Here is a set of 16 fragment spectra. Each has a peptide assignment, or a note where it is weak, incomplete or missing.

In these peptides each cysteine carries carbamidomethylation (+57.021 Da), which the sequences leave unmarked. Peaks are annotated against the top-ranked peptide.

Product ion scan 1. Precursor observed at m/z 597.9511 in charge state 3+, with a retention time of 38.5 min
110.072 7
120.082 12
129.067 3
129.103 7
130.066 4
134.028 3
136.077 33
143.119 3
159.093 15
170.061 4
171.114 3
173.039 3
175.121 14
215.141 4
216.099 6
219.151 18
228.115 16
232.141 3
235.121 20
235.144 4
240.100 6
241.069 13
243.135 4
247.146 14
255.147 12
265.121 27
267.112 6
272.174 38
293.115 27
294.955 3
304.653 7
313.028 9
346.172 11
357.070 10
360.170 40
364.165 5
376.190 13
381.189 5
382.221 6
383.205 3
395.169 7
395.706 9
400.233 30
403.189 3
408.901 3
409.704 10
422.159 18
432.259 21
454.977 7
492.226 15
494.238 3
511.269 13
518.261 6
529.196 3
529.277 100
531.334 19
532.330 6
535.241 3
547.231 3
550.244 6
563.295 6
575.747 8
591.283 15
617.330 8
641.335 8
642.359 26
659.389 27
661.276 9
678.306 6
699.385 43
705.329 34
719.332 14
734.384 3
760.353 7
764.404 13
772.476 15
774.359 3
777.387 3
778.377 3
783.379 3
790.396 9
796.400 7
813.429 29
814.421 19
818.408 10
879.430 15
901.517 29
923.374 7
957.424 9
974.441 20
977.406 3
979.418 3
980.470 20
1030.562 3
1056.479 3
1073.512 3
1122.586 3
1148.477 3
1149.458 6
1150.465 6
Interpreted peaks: H immonium (110.07) | W immonium (159.09) | y1 (175.12) | y2-NH3 (255.15) | y2 (272.17) | PHE internal (364.17) | y3-H2O (382.22) | y3-NH3 (383.21) | HEQ internal (395.17) | y3 (400.23) | PHEQ internal (492.23) | HEQV internal (494.24) | y4-H2O (511.27) | y4 (529.28) | b8++ (547.23) | b9++ (575.75) | y5 (642.36) | y6 (699.39) | y7-NH3 (796.40) | y7 (813.43) | b7 (979.42)
Best match: [Acetyl]-WPHEQVCNGLEQPR (very strong, 99%)
Modifications: acetylation on the N-terminus; Elemental formula: C77H114N24O24S; Calculated mass: 1790.8159 Da; Precursor error: +8.7 ppm; Organism: Homo sapiens

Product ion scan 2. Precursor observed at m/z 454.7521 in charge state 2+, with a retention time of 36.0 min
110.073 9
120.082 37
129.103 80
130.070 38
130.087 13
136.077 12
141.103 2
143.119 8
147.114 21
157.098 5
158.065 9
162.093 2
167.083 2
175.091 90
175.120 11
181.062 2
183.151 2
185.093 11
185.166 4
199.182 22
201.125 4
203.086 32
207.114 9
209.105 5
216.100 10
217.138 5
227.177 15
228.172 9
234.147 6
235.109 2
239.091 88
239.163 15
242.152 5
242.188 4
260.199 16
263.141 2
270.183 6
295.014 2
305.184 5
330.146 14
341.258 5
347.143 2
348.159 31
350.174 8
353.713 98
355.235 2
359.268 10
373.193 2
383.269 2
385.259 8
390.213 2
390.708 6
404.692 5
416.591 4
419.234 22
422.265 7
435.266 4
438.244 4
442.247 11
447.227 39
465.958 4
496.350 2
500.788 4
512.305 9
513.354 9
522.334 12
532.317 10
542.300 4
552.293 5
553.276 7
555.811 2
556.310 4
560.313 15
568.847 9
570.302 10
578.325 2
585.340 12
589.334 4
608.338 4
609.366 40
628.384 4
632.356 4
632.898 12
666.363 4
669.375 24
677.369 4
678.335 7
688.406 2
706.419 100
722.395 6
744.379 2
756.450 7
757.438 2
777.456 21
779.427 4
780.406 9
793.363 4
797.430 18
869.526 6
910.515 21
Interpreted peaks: y1-H2O (129.10) | y1-NH3 (130.09) | Y immonium (136.08) | y1 (147.11) | a2 (175.09) | b2 (203.09) | y2-H2O (242.19) | y2 (260.20) | y5++ (305.18) | PSY-H2O internal (330.15) | y3-H2O (341.26) | PSY internal (348.16) | SYV internal (350.17) | y6++ (353.71) | y3 (359.27) | PSYV internal (447.23) | y4 (522.33) | PSYVL internal (560.31) | y5 (609.37) | y6-H2O (688.41) | y6 (706.42) | b7-H2O (744.38) | y7 (777.46)
Best match: MAPSYVLK (very strong, 99%)
Modifications: none; Elemental formula: C42H69N9O11S; Calculated mass: 907.4837 Da; Precursor error: +6.5 ppm; Organism: Homo sapiens

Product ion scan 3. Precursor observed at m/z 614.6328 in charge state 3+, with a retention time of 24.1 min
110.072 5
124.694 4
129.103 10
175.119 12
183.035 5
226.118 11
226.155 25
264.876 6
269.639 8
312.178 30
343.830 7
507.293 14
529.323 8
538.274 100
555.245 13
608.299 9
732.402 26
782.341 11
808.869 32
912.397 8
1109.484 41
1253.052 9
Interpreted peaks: H immonium (110.07) | y1 (175.12) | PQ internal (226.12) | b2 (226.16) | y4++ (269.64) | y2 (312.18) | b5 (507.29) | y4 (538.27) | y9++ (555.25) | parent-H2O+++ (608.30) | b7 (732.40) | y6 (782.34) | y9 (1109.48)
Best match: KPPPSPQPTEEDPEHR at M+1 (strong, 90%)
Modifications: none; Elemental formula: C79H121N23O28; Calculated mass: 1839.8751 Da; Organism: Homo sapiens

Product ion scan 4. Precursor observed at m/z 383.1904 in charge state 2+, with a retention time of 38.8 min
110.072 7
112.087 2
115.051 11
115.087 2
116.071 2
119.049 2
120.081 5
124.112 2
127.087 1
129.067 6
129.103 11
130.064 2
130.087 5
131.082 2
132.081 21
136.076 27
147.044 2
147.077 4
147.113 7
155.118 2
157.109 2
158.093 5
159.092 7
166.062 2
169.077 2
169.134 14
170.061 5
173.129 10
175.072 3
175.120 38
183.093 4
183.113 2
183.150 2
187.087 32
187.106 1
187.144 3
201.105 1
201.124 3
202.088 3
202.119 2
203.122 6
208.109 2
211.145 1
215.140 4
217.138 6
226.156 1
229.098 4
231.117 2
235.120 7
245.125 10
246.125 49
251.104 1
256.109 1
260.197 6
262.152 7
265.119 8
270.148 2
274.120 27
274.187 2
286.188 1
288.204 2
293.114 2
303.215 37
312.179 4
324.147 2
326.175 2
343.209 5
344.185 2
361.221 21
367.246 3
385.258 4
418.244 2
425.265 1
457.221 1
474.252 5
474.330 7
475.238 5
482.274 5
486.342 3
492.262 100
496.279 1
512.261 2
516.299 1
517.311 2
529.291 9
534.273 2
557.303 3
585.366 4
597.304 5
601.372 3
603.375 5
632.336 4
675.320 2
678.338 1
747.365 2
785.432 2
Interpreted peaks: R-NH3 immonium (112.09) | y1-H2O (157.11) | y1-NH3 (158.09) | W immonium (159.09) | y1 (175.12) | MV-CO internal (203.12) | MV internal (231.12) | y2-NH3 (245.13) | a2 (246.13) | b2-H2O (256.11) | y2 (262.15) | b2 (274.12) | y3-H2O (343.21) | y3 (361.22) | y4-H2O (474.25) | y4-NH3 (475.24) | y4 (492.26) | y5 (678.34)
Best match: SWMVSR (very strong, 99%)
Modifications: none; Elemental formula: C33H52N10O9S; Calculated mass: 764.3639 Da; Precursor error: +3.0 ppm; Organism: Homo sapiens
Likely also present: SSLMPLRNDVDKR (4+, m/z 383.46): b2 (175.07) | y2 (303.22) | y3 (418.24) | y4 (517.31) | y5 (632.34) | b7 (785.43)

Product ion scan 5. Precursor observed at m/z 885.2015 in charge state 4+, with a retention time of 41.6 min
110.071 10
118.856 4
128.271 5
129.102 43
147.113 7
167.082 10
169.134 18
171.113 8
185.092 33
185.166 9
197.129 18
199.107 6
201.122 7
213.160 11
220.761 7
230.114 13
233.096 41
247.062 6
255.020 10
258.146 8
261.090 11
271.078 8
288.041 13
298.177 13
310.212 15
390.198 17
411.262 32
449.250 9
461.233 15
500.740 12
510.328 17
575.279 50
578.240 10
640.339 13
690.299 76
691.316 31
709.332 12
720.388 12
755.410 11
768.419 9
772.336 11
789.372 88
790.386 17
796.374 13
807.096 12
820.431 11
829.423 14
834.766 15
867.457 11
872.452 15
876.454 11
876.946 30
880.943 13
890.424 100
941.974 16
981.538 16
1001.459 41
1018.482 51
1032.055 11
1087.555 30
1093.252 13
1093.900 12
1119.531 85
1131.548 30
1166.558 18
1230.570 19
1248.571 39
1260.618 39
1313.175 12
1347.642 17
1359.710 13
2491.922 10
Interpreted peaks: H immonium (110.07) | y1-H2O (129.10) | y1 (147.11) | PV-CO internal (169.13) | LG internal (171.11) | VL-CO internal (185.17) | PV internal (197.13) | PT internal (199.11) | LS internal (201.12) | VL internal (213.16) | TQ internal (230.11) | a2 (233.10) | y2-H2O (258.15) | b2 (261.09) | TPV internal (298.18) | PVL internal (310.21) | y3 (390.20) | TPVL internal (411.26) | PTHL internal (449.25) | y4 (461.23) | y9-H2O++ (500.74) | y5 (575.28) | b5-H2O (578.24) | y6 (690.30) | b6-H2O (691.32) | b6 (709.33) | y7-NH3 (772.34) | y7 (789.37) | b7 (796.37) | b23+++ (807.10) | parent-NH3++++ (880.94) | y8 (890.42) | y9-NH3 (1001.46) | y9 (1018.48) | b21-NH3++ (1087.56) | y31+++ (1093.25) | y10 (1119.53) | b11 (1166.56) | y11-H2O (1230.57) | y11 (1248.57) | y12 (1347.64)
Best match: EMPTHLSLGAESKAEAKTPVLVETQTVDNANEK (strong, 90%)
Modifications: none; Elemental formula: C150H249N41O55S; Calculated mass: 3536.7668 Da; Precursor error: +2.8 ppm; Organism: Homo sapiens

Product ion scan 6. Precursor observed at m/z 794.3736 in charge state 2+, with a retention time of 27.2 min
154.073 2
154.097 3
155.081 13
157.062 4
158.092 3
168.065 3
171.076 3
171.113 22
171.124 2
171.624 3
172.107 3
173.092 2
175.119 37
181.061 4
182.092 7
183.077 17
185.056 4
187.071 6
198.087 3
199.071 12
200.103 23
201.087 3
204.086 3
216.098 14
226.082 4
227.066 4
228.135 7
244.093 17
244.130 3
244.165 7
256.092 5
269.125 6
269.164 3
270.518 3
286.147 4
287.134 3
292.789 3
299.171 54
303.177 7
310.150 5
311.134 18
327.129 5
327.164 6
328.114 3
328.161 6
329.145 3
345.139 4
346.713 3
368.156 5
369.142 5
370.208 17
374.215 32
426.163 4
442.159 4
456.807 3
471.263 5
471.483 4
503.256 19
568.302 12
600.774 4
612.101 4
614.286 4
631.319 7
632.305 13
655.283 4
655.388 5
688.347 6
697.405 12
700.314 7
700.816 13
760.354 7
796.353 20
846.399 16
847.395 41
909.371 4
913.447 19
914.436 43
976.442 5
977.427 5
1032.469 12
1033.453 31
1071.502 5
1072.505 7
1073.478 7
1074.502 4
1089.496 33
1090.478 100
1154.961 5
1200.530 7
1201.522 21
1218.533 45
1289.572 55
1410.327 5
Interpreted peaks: y1-NH3 (158.09) | b2 (171.11) | QA-CO internal (172.11) | EA-CO internal (173.09) | y1 (175.12) | EA-H2O internal (183.08) | GE internal (187.07) | QA internal (200.10) | EA internal (201.09) | GGE-H2O internal (226.08) | VQ internal (228.14) | GGE internal (244.09) | y2-NH3 (286.15) | b3 (299.17) | y2 (303.18) | QEA-H2O internal (311.13) | SQ[Deamidated]Q-H2O internal (327.13) | QAQ internal (328.16) | QEA internal (329.15) | SQ[Deamidated]Q internal (345.14) | b4 (370.21) | y3 (374.22) | y4 (503.26) | y5-NH3 (614.29) | y5 (631.32) | y13-H2O++ (700.31) | y6 (760.35) | y7 (847.40) | y9 (1033.45) | y10 (1090.48) | y11-H2O (1200.53) | y11 (1218.53) | y12 (1289.57)
Best match: AVQAQGGESQ[Deamidated]QEAQR (weak, 55%) or AVQAQGGESQQ[Deamidated]EAQR (weak, 40%)
The site of the modification is ambiguous.
Organism: Homo sapiens

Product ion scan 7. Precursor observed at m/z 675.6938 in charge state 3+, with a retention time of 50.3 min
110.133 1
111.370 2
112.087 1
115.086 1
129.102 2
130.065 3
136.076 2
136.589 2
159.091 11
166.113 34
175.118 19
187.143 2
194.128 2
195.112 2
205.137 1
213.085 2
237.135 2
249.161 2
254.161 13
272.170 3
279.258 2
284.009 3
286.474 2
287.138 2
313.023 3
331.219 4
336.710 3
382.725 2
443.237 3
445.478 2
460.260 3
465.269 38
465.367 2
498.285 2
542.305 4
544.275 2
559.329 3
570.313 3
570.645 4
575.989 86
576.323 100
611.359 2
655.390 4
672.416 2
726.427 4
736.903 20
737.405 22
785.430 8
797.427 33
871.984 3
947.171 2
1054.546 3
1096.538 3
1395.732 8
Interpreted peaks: R-NH3 immonium (112.09) | W immonium (159.09) | y2++ (166.11) | y1 (175.12) | y2 (331.22) | y5++ (336.71) | y3-NH3 (443.24) | y3 (460.26) | y7++ (465.27) | PRPF internal (498.29) | y4-NH3 (542.31) | PFLAD internal (544.28) | y4 (559.33) | y14+++ (575.99) | y14+++ isotope (576.32) | y5-NH3 (655.39) | y5 (672.42) | y6-NH3 (726.43) | y12++ (736.90) | y12++ isotope (737.41) | b10 (1096.54)
Best match: SPDPRPFLADWALVERR (strong, 90%)
Modifications: none; Elemental formula: C92H141N27O25; Calculated mass: 2024.0592 Da; Precursor error: +0.2 ppm; Organism: Homo sapiens

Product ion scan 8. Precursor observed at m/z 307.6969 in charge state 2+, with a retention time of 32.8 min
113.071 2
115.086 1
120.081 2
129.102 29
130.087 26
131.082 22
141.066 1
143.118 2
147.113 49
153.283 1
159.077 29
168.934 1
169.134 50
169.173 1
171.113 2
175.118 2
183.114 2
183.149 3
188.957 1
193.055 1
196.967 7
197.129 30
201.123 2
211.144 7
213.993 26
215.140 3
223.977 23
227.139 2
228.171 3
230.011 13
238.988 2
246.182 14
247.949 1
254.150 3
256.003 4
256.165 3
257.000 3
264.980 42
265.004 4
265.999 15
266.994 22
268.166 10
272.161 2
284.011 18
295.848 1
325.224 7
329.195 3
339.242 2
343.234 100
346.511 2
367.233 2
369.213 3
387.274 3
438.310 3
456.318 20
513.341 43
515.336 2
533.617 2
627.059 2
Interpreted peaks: y1-H2O (129.10) | y1-NH3 (130.09) | a2 (131.08) | b2-H2O (141.07) | GL-CO internal (143.12) | y1 (147.11) | b2 (159.08) | PV-CO internal (169.13) | GL internal (171.11) | LP-CO internal (183.15) | PV internal (197.13) | LP internal (211.14) | y2-H2O (228.17) | y2 (246.18) | b3-H2O (254.15) | GLP internal (268.17) | b3 (272.16) | y3-H2O (325.22) | y3 (343.23) | GLPV internal (367.23) | b4 (369.21) | y4-H2O (438.31) | y4 (456.32) | y5 (513.34)
Best match: TGLPVK (very strong, 98%)
Modifications: none; Elemental formula: C28H51N7O8; Calculated mass: 613.3799 Da; Precursor error: -1.1 ppm

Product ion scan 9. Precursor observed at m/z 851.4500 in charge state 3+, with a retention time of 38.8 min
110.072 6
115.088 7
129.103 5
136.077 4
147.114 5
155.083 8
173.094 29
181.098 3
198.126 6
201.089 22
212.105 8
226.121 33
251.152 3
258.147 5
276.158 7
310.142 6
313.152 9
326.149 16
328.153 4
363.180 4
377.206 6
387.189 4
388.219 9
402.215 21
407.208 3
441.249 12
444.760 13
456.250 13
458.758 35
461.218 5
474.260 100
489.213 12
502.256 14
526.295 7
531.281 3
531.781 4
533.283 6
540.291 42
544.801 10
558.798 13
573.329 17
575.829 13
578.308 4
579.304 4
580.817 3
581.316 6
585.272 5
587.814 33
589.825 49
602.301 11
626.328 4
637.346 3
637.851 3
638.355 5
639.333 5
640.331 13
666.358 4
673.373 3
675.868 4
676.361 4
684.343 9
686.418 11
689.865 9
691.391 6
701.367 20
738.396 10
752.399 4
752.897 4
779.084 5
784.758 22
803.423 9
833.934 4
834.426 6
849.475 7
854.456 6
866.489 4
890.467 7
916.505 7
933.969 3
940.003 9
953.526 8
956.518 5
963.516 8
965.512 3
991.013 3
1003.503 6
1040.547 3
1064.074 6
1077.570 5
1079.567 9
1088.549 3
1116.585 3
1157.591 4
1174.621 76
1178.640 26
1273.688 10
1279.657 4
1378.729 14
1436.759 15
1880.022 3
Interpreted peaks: H immonium (110.07) | y1-H2O (129.10) | Y immonium (136.08) | y1 (147.11) | a2 (173.09) | PQ-CO internal (198.13) | b2 (201.09) | PN internal (212.11) | PQ internal (226.12) | HI internal (251.15) | y2-H2O (258.15) | y2 (276.16) | PTE-H2O internal (310.14) | PQS internal (313.15) | PNN internal (326.15) | PTE internal (328.15) | PQH internal (363.18) | y3 (377.21) | PQSK internal (441.25) | y4-H2O (456.25) | y4 (474.26) | PNNY internal (489.21) | b9++ (502.26) | b10++ (558.80) | y5 (573.33) | y10-NH3++ (579.30) | y10++ (587.81) | PNNYL internal (602.30) | y11++ (637.35) | y11++ isotope (637.85) | y11++ 2nd isotope (638.36) | PQHIY internal (639.33) | b11++ (640.33) | PQSKPQ internal (666.36) | y6 (686.42) | b12++ (689.87) | PNNYLV internal (701.37) | b13++ (738.40) | y20+++ (784.76) | y7 (849.48) | b16++ (933.97) | y16++ (956.52) | y8 (963.52) | b9 (1003.50) | y18++ (1064.07) | y9 (1077.57) | b19-H2O++ (1079.57) | b10 (1116.59) | y10-NH3 (1157.59) | y10 (1174.62) | y11 (1273.69) | b11 (1279.66) | b12 (1378.73) | y12 (1436.76)
Best match: AEPQSKPQHIYVPNNYLVPTEK (very strong, 99%)
Modifications: none; Elemental formula: C116H178N30O35; Calculated mass: 2551.3071 Da; Precursor error: +8.3 ppm; Organism: Homo sapiens

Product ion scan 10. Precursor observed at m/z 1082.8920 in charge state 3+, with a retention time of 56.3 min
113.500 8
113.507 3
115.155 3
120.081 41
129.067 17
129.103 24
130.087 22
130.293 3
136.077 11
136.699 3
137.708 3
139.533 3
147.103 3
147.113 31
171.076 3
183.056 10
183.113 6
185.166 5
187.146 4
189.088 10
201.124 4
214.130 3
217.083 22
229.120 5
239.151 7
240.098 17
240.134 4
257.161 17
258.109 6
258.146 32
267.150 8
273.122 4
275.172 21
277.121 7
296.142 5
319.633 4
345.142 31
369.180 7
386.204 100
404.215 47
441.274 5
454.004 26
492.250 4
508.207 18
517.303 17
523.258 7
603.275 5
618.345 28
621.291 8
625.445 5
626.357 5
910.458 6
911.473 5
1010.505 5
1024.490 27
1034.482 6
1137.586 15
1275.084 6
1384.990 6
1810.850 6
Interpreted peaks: F immonium (120.08) | y1-H2O (129.10) | y1-NH3 (130.09) | Y immonium (136.08) | y1 (147.11) | a2 (189.09) | LD-CO internal (201.12) | b2 (217.08) | LD internal (229.12) | EQ-H2O internal (240.10) | y2-H2O (257.16) | EQ internal (258.11) | y2-NH3 (258.15) | y2 (275.17) | FE internal (277.12) | b3 (345.14) | y3-H2O (386.20) | y3 (404.22) | LVLD internal (441.27) | b4 (508.21) | y4 (517.30) | DIFF internal (523.26) | b5-H2O (603.28) | y5 (618.35) | b5 (621.29) | y7 (910.46) | y8 (1024.49) | b9 (1034.48) | y9 (1137.59)
Best match: SEQYIGENILVLDIFFEVLNYETIEQK (very strong, 99%)
Modifications: none; Elemental formula: C150H228N32O48; Calculated mass: 3245.6384 Da; Precursor error: +4.9 ppm; Organism: Homo sapiens

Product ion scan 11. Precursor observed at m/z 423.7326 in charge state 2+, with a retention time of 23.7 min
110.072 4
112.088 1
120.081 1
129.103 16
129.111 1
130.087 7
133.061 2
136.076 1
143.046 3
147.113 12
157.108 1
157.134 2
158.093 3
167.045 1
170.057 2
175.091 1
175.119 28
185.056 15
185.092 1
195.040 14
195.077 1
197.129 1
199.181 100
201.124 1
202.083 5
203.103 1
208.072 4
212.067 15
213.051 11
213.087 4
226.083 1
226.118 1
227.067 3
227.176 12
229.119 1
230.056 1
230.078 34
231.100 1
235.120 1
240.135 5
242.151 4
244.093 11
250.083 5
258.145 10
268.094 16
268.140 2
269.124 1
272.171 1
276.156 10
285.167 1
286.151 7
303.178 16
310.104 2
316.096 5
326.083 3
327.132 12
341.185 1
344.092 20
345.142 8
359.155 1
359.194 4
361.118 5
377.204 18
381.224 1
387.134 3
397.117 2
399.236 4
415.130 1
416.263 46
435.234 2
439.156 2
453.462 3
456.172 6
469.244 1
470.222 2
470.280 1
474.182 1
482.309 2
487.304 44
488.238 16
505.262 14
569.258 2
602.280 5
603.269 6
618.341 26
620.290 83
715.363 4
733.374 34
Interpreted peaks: y1-H2O (129.10) | y1-NH3 (130.09) | y1 (147.11) | a2 (199.18) | LN[Deamidated]-CO internal (201.12) | TE-CO internal (203.10) | TE-H2O internal (213.09) | b2 (227.18) | LN[Deamidated] internal (229.12) | TE internal (231.10) | N[Deamidated]Q internal (244.09) | y2-H2O (258.15) | y2 (276.16) | N[Deamidated]QT-H2O internal (327.13) | N[Deamidated]QT internal (345.14) | QTE internal (359.16) | y3-H2O (359.19) | y3 (377.20) | N[Deamidated]QTE internal (474.18) | y4-NH3 (488.24) | y4 (505.26) | y5-H2O (602.28) | y5-NH3 (603.27) | y5 (620.29) | y6-H2O (715.36) | y6 (733.37)
Best match: LLN[Deamidated]QTEK (very strong, 98%)
Modifications: deamidation on N3; Elemental formula: C36H63N9O14; Calculated mass: 845.4494 Da; Precursor error: +1.4 ppm; Organism: Homo sapiens

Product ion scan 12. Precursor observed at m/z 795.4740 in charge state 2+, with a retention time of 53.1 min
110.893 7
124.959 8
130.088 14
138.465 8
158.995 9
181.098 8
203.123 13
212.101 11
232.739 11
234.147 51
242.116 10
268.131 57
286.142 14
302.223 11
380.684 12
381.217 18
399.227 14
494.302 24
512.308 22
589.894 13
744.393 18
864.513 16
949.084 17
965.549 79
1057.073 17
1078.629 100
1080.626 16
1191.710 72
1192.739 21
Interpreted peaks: y1-NH3 (130.09) | y2 (234.15) | b3-H2O (268.13) | b3 (286.14) | b4-H2O (381.22) | b4 (399.23) | y4 (494.30) | b5 (512.31) | y8 (965.55) | y9 (1078.63) | y10 (1191.71)
Best match: SPTLLITVRDFLSK (strong, 90%)
Modifications: none; Elemental formula: C73H124N18O21; Calculated mass: 1588.9188 Da; Precursor error: +9.2 ppm; Organism: Homo sapiens

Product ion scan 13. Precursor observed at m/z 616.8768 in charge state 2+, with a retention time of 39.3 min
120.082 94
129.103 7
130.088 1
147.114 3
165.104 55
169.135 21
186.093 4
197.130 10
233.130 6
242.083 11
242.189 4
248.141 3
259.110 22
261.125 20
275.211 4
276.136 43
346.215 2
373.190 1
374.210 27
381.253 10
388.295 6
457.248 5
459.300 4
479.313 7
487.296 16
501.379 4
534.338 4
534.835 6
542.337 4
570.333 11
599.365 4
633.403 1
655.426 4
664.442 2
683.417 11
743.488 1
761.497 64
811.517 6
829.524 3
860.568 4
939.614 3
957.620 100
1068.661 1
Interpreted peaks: F immonium (120.08) | y1-H2O (129.10) | y1-NH3 (130.09) | y1 (147.11) | PV-CO internal (169.14) | PV internal (197.13) | PY-CO internal (233.13) | LK internal (242.19) | a2 (248.14) | b2-NH3 (259.11) | PY internal (261.13) | y2 (275.21) | b2 (276.14) | b3 (373.19) | PYI internal (374.21) | y6++ (381.25) | y3 (388.30) | PVPY internal (457.25) | y8++ (479.31) | PYIL internal (487.30) | y4 (501.38) | y9-NH3++ (534.84) | PVPYI internal (570.33) | y5 (664.44) | PVPYIL internal (683.42) | y6 (761.50) | y7 (860.57) | y8 (957.62) | y9-NH3 (1068.66)
Best match: FQPVPYILKK (very strong, 99%)
Modifications: none; Elemental formula: C62H97N13O13; Calculated mass: 1231.7329 Da; Precursor error: +5.0 ppm; Organism: Homo sapiens

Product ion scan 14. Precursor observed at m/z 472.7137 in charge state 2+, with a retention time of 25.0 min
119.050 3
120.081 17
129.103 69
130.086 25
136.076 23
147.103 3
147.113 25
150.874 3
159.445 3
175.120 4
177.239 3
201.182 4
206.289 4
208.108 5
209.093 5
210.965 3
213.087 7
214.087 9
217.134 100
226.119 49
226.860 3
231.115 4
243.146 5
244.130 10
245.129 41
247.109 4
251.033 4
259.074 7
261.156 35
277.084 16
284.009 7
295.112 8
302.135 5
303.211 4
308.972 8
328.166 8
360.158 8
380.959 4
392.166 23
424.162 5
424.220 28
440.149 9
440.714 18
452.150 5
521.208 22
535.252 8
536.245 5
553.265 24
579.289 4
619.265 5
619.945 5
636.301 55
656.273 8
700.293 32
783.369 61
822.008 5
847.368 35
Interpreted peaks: F immonium (120.08) | y1-H2O (129.10) | y1-NH3 (130.09) | Y immonium (136.08) | y1 (147.11) | a2 (217.13) | y2-H2O (243.15) | y2-NH3 (244.13) | b2 (245.13) | M[Oxidation]E-H2O internal (259.07) | y2 (261.16) | M[Oxidation]E internal (277.08) | FM[Oxidation] internal (295.11) | b3-CH4SO (328.17) | b3 (392.17) | y3 (424.22) | M[Oxidation]EY internal (440.15) | parent-CH4SO++ (440.71) | b4 (521.21) | y4-H2O (535.25) | y4 (553.27) | y5-CH4SO (636.30) | y5 (700.29) | y6-CH4SO (783.37) | y6 (847.37)
Best match: PFM[Oxidation]EYNK (very strong, 99%)
Modifications: oxidation on M3; Elemental formula: C43H61N9O13S; Calculated mass: 943.4110 Da; Precursor error: +2.0 ppm; Organism: Homo sapiens

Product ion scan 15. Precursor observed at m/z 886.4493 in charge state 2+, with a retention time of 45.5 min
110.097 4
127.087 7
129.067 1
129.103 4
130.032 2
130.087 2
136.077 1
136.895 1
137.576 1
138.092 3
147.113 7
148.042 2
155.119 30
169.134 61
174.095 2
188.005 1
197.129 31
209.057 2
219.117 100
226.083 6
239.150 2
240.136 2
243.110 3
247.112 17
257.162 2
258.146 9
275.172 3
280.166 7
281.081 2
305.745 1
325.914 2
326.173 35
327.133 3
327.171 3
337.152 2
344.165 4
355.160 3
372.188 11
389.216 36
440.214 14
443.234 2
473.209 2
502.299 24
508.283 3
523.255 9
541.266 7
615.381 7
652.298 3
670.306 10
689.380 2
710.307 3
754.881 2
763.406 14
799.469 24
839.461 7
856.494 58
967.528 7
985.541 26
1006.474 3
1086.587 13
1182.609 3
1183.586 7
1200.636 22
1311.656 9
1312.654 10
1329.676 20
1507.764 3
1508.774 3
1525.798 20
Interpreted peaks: y1-H2O (129.10) | y1-NH3 (130.09) | y1 (147.11) | VP-CO internal (169.13) | VP internal (197.13) | a2 (219.12) | NQ internal (243.11) | b2 (247.11) | y2-H2O (257.16) | y2-NH3 (258.15) | y2 (275.17) | b3-CH4SO (280.17) | PVE internal (326.17) | b3 (344.17) | y3-NH3 (372.19) | y3 (389.22) | PVEN internal (440.21) | b4 (443.23) | y4 (502.30) | b5-CH4SO (508.28) | PVENT internal (541.27) | y5 (615.38) | PVENTE internal (670.31) | y14-NH3++ (754.88) | y14++ (763.41) | y7 (799.47) | y8-NH3 (839.46) | y8 (856.49) | y9-H2O (967.53) | y9 (985.54) | y10 (1086.59) | y11-H2O (1182.61) | y11-NH3 (1183.59) | y11 (1200.64) | y12-H2O (1311.66) | y12-NH3 (1312.65) | y12 (1329.68) | y14-H2O (1507.76) | y14-NH3 (1508.77) | y14 (1525.80)
Best match: M[Oxidation]VPVENTEGPSLLNQK (very strong, 99%)
Modifications: oxidation on M1; Elemental formula: C75H126N20O27S; Calculated mass: 1770.8822 Da; Precursor error: +1.0 ppm; Organism: Homo sapiens

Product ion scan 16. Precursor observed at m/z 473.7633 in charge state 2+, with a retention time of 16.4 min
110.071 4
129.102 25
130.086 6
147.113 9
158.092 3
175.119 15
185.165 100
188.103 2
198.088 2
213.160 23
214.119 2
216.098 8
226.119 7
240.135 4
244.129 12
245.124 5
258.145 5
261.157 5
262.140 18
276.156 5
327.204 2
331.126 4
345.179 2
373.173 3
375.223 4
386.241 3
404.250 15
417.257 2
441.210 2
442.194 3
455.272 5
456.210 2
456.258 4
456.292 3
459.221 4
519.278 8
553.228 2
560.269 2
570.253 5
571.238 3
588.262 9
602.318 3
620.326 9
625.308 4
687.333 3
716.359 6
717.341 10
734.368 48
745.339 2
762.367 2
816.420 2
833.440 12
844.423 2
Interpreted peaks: y1-H2O (129.10) | y1-NH3 (130.09) | y1 (147.11) | a2 (185.17) | NT-CO internal (188.10) | NT-H2O internal (198.09) | b2 (213.16) | VN internal (214.12) | NT internal (216.10) | DK internal (244.13) | y2-H2O (258.15) | y2 (276.16) | b3 (327.20) | NTD internal (331.13) | TDK internal (345.18) | DKE internal (373.17) | y3-H2O (386.24) | y3 (404.25) | NTDK internal (459.22) | y4 (519.28) | y5-H2O (602.32) | y5 (620.33) | y6-H2O (716.36) | y6-NH3 (717.34) | y6 (734.37) | y7 (833.44)
Best match: LVNTDKEK (very strong, 99%)
Modifications: none; Elemental formula: C40H71N11O15; Calculated mass: 945.5131 Da; Precursor error: -1.1 ppm; Organism: Homo sapiens

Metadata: The biological material was derived from Homo sapiens. Protein digestion was performed with trypsin. Dissociation method: HCD.